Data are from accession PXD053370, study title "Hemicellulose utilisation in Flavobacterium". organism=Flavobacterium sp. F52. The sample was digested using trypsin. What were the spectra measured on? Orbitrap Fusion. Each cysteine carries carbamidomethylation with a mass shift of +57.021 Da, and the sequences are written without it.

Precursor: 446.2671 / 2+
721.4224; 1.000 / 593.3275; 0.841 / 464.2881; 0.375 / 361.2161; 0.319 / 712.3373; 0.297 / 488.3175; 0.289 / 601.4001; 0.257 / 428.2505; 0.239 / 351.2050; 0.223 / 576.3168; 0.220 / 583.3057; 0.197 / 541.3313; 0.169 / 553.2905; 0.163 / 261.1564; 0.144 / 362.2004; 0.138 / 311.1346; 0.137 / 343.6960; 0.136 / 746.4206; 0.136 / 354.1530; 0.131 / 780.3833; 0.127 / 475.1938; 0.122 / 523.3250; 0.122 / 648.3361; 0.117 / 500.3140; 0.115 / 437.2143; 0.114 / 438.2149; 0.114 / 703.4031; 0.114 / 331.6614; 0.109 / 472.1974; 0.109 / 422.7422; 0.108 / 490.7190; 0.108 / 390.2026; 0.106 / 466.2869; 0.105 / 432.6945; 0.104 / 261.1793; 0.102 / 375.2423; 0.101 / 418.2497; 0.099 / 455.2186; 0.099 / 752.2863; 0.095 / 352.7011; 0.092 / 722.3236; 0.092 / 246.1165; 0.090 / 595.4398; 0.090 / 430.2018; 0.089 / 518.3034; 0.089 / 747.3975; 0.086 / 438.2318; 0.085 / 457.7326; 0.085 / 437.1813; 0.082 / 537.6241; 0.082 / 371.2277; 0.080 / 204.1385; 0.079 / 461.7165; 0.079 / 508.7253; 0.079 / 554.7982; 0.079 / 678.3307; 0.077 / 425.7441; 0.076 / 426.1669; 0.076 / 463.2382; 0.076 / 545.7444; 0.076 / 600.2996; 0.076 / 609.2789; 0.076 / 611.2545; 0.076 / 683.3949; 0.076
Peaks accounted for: 351.2050 y3 +FGK | 464.2881 y4 +I | 593.3275 y5 +E | 721.4224 y6 +K | 361.2161 y6++ | 428.2505 b4 | 541.3313 b5 +I | 703.4031 y6-H2O | 352.7011 y6-NH3++ | 523.3250 b5-H2O | 371.2277 int. LKE | 390.2026 int. EIF
Matches:
1) GLKEIFGK (95%)
Molecular formula: C42H70N10O11
Theoretical neutral mass: 890.5226 Da
Precursor mass error: -3.3 ppm
Intensity explained: 38%
Bonds covered: 4 of 7
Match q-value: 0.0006
Neutral mass: 890.520 Da